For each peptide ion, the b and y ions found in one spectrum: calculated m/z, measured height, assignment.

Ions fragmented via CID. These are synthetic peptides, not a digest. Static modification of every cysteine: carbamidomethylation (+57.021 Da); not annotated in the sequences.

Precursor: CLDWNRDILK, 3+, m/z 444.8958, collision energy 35
147.113 4 y_1
260.197 2 y_2
274.122 9 b_2
322.708 2 y_5^2+
373.281 10 y_3
379.730 9 y_6^2+
389.149 7 b_3
423.190 1 b_6^2+
472.769 45 y_7^2+
480.703 16 b_7^2+
488.308 3 y_4
530.283 100 y_8^2+
537.245 8 b_8^2+
586.825 27 y_9^2+
593.787 5 b_9^2+
960.399 1 b_7
1073.483 4 b_8

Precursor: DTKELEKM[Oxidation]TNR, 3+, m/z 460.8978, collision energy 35
175.119 2 y_1
217.082 2 b_2
269.126 1 y_4^2+
289.162 1 y_2
333.174 4 y_5^2+
345.177 1 b_3
390.210 6 y_3
397.695 2 y_6^2+
422.724 100 b_7^2+
454.237 5 y_7^2+
474.219 3 b_4
518.758 16 y_8^2+
537.245 8 y_4
582.806 15 y_9^2+
633.330 2 y_10^2+
716.346 3 b_6
844.441 1 b_7

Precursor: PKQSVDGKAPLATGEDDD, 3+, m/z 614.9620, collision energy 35
226.155 2 b_2
249.072 7 y_2
328.174 10 b_6^2+
354.214 2 b_3
356.685 1 b_7^2+
364.099 6 y_3
420.732 11 b_8^2+
441.246 2 b_4
456.251 16 b_9^2+
493.141 2 y_4
504.777 7 b_10^2+
540.314 7 b_5
550.163 17 y_5
561.319 41 b_11^2+
566.262 8 y_11^2+
594.773 6 y_12^2+
596.838 37 b_12^2+
647.362 36 b_13^2+
651.210 27 y_6
652.286 10 y_13^2+
655.341 9 b_6
675.872 13 b_14^2+
701.820 2 y_14^2+
712.362 3 b_7
722.247 23 y_7
740.394 61 b_15^2+
745.336 2 y_15^2+
797.907 73 b_16^2+
809.366 3 y_16^2+
835.332 2 y_8
840.457 2 b_8
855.421 100 b_17^2+
873.413 1 y_17^2+
911.495 2 b_9
932.384 9 y_9
1003.421 5 y_10
1188.538 3 y_12

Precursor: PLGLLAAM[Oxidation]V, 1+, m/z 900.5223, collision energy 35
265.122 2 y_2
268.166 5 b_3
336.159 4 y_3
381.250 19 b_4
407.196 7 y_4
494.334 46 b_5
520.280 22 y_5
565.371 77 b_6
633.364 5 y_6
636.408 100 b_7
690.385 18 y_7
783.443 93 b_8
803.470 3 y_8

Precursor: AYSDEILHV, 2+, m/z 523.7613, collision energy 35
235.108 20 b_2
255.145 8 y_2
322.140 7 b_3
368.229 6 y_3
406.711 6 y_7^2+
437.167 17 b_4
465.222 25 b_8^2+
481.313 10 y_4
488.243 8 y_8^2+
566.209 4 b_5
610.356 7 y_5
679.293 6 b_6
725.383 11 y_6
792.377 9 b_7
812.415 100 y_7
929.436 7 b_8

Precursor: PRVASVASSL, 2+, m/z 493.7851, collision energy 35
219.134 28 y_2
254.161 3 b_2
306.166 14 y_3
341.206 10 b_7^2+
353.230 2 b_3
377.203 9 y_4
384.722 11 b_8^2+
424.267 10 b_4
428.238 33 b_9^2+
476.271 100 y_5
511.299 6 b_5
563.304 5 y_6
610.367 31 b_6
681.404 50 b_7
733.409 2 y_8
768.436 37 b_8
855.468 12 b_9